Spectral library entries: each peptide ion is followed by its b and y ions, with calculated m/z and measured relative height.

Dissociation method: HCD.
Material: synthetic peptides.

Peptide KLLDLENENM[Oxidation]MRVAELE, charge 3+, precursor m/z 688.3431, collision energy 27
```text
#1 <148.060, 0.530> [y1]
#2 <242.186, 0.020> [b2]
#3 <261.145, 0.300> [y2]
#4 <355.270, 0.030> [b3]
#5 <390.187, 0.020> [y3]
#6 <461.224, 0.010> [y4]
#7 <470.297, 0.040> [b4]
#8 <478.258, 0.020> [b8(2+)]
#9 <535.280, 0.030> [b9(2+)]
#10 <583.381, 0.030> [b5]
#11 <608.798, 0.020> [b10(2+)]
#12 <712.424, 0.060> [b6]
#13 <716.394, 0.030> [y6]
#14 <752.368, 0.090> [b12(2+)]
#15 <801.903, 0.110> [b13(2+)]
#16 <826.467, 0.040> [b7]
#17 <837.421, 0.230> [b14(2+)]
#18 <847.434, 0.030> [y7]
#19 <901.942, 1.000> [b15(2+)]
#20 <955.509, 0.050> [b8]
#21 <958.484, 0.300> [b16(2+)]
#22 <994.470, 0.020> [y8]
#23 <1069.552, 0.020> [b9]
```

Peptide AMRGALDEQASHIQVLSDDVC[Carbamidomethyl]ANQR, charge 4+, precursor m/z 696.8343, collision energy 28
```text
#1 <175.119, 0.065> [y1]
#2 <303.178, 0.043> [y2]
#3 <324.648, 0.152> [y5(2+)]
#4 <374.182, 0.043> [y6(2+)]
#5 <417.220, 0.174> [y3]
#6 <488.258, 0.391> [y4]
#7 <503.581, 0.043> [b14(3+)]
#8 <603.309, 0.043> [b17(3+)]
#9 <634.296, 0.109> [b12(2+)]
#10 <648.288, 1.000> [y5]
#11 <690.838, 0.152> [b13(2+)]
#12 <715.356, 0.065> [b7]
#13 <747.357, 0.130> [y6]
#14 <754.867, 0.609> [b14(2+)]
#15 <804.402, 0.804> [b15(2+)]
#16 <844.398, 0.022> [b8]
#17 <860.944, 0.283> [b16(2+)]
#18 <862.384, 0.087> [y7]
#19 <904.460, 0.043> [b17(2+)]
#20 <961.973, 0.087> [b18(2+)]
#21 <977.411, 0.065> [y8]
#22 <1019.487, 0.609> [b19(2+)]
#23 <1064.443, 0.174> [y9]
#24 <1069.021, 0.109> [b20(2+)]
#25 <1380.669, 0.043> [b13]
```

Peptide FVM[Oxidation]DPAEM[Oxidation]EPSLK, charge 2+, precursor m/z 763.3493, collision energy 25
```text
#1 <147.113, 0.050> [y1]
#2 <247.144, 0.280> [b2]
#3 <260.197, 0.020> [y2]
#4 <347.229, 0.020> [y3]
#5 <394.180, 0.280> [b3]
#6 <444.282, 0.240> [y4]
#7 <509.206, 0.180> [b4]
#8 <509.250, 0.170> [y9(2+)]
#9 <566.763, 0.020> [y10(2+)]
#10 <573.324, 0.050> [y5]
#11 <606.259, 0.020> [b5]
#12 <640.281, 0.570> [y11(2+)]
#13 <677.296, 0.030> [b6]
#14 <689.815, 0.130> [y12(2+)]
#15 <720.360, 0.110> [y6]
#16 <806.339, 0.040> [b7]
#17 <849.402, 0.100> [y7]
#18 <920.439, 0.080> [y8]
#19 <1017.492, 1.000> [y9]
#20 <1082.417, 0.060> [b9]
#21 <1132.519, 0.480> [y10]
#22 <1279.554, 0.310> [y11]
#23 <1379.586, 0.020> [b12]
```

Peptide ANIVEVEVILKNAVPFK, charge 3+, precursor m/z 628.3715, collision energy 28
```text
#1 <147.113, 0.040> [y1]
#2 <186.087, 0.610> [b2]
#3 <299.171, 0.240> [b3]
#4 <391.234, 0.350> [y3]
#5 <398.240, 0.050> [b4]
#6 <490.302, 0.030> [y4]
#7 <564.861, 0.030> [y10(2+)]
#8 <629.382, 0.080> [y11(2+)]
#9 <675.382, 0.050> [y6]
#10 <678.916, 0.180> [y12(2+)]
#11 <743.437, 0.830> [y13(2+)]
#12 <792.972, 1.000> [y14(2+)]
#13 <803.477, 0.060> [y7]
#14 <849.514, 0.350> [y15(2+)]
#15 <906.535, 0.030> [y16(2+)]
#16 <916.561, 0.060> [y8]
#17 <1029.646, 0.060> [y9]
#18 <1128.714, 0.010> [y10]
#19 <1257.757, 0.030> [y11]
```

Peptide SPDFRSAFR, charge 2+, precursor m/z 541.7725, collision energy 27
```text
#1 <175.119, 0.056> [y1]
#2 <392.217, 1.000> [y6(2+)]
#3 <449.730, 0.222> [y7(2+)]
#4 <908.426, 0.056> [b8]
```

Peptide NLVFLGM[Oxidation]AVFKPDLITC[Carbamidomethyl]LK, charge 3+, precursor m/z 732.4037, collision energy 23
```text
#1 <228.134, 0.320> [b2]
#2 <327.203, 0.360> [b3]
#3 <474.271, 0.060> [b4]
#4 <480.265, 0.020> [y8(2+)]
#5 <544.313, 0.020> [y9(2+)]
#6 <587.355, 0.040> [b5]
#7 <617.847, 0.020> [y10(2+)]
#8 <776.417, 0.020> [y13(2+)]
#9 <804.928, 0.320> [y14(2+)]
#10 <861.470, 0.230> [y15(2+)]
#11 <862.470, 0.090> [y7]
#12 <935.004, 1.000> [y16(2+)]
#13 <959.523, 0.070> [y8]
#14 <961.518, 0.020> [b9]
#15 <984.539, 0.710> [y17(2+)]
#16 <1234.686, 0.010> [y10]
```

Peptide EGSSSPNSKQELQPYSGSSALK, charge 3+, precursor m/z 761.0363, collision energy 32
```text
#1 <147.113, 0.040> [y1]
#2 <187.071, 0.040> [b2]
#3 <260.197, 0.040> [y2]
#4 <274.103, 0.040> [b3]
#5 <331.234, 0.030> [y3]
#6 <418.266, 0.050> [y4]
#7 <448.167, 0.020> [b5]
#8 <455.237, 0.170> [y9(2+)]
#9 <501.728, 0.010> [b10(2+)]
#10 <505.298, 0.030> [y5]
#11 <562.320, 0.090> [y6]
#12 <566.249, 0.030> [b11(2+)]
#13 <622.791, 0.020> [b12(2+)]
#14 <649.352, 0.260> [y7]
#15 <811.923, 0.010> [y15(2+)]
#16 <812.415, 0.160> [y8]
#17 <909.468, 1.000> [y9]
#18 <917.471, 0.090> [y17(2+)]
#19 <960.987, 0.020> [y18(2+)]
#20 <1002.449, 0.040> [b10]
#21 <1004.503, 0.010> [y19(2+)]
#22 <1037.526, 0.040> [y10]
#23 <1131.491, 0.070> [b11]
#24 <1150.610, 0.030> [y11]
#25 <1244.575, 0.060> [b12]
#26 <1279.653, 0.020> [y12]
#27 <1372.634, 0.020> [b13]
#28 <1407.711, 0.020> [y13]
```

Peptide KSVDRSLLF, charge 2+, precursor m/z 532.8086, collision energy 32
```text
#1 <166.086, 0.120> [y1]
#2 <216.134, 0.040> [b2]
#3 <279.170, 0.080> [y2]
#4 <315.203, 0.010> [b3]
#5 <393.727, 0.110> [b7(2+)]
#6 <430.230, 0.020> [b4]
#7 <450.269, 0.170> [b8(2+)]
#8 <586.331, 0.020> [b5]
#9 <635.388, 0.080> [y5]
#10 <673.363, 0.030> [b6]
#11 <750.414, 0.120> [y6]
#12 <786.447, 0.150> [b7]
#13 <849.483, 0.320> [y7]
#14 <899.531, 0.080> [b8]
#15 <936.515, 1.000> [y8]
```

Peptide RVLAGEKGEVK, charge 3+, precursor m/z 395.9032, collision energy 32
```text
#1 <147.113, 0.830> [y1]
#2 <246.181, 0.520> [y2]
#3 <256.177, 0.370> [b2]
#4 <280.674, 0.080> [y5(2+)]
#5 <345.195, 0.020> [y6(2+)]
#6 <369.261, 0.770> [b3]
#7 <373.706, 0.070> [y7(2+)]
#8 <375.224, 0.040> [y3]
#9 <377.732, 0.040> [b7(2+)]
#10 <406.243, 0.270> [b8(2+)]
#11 <409.224, 0.050> [y8(2+)]
#12 <432.245, 0.660> [y4]
#13 <440.298, 0.460> [b4]
#14 <470.764, 0.550> [b9(2+)]
#15 <497.319, 0.790> [b5]
#16 <520.298, 0.090> [b10(2+)]
#17 <560.340, 0.250> [y5]
#18 <626.362, 1.000> [b6]
#19 <689.383, 0.040> [y6]
#20 <746.404, 0.110> [y7]
#21 <754.457, 0.170> [b7]
#22 <811.478, 0.070> [b8]
#23 <817.441, 0.060> [y8]
#24 <940.521, 0.090> [b9]
```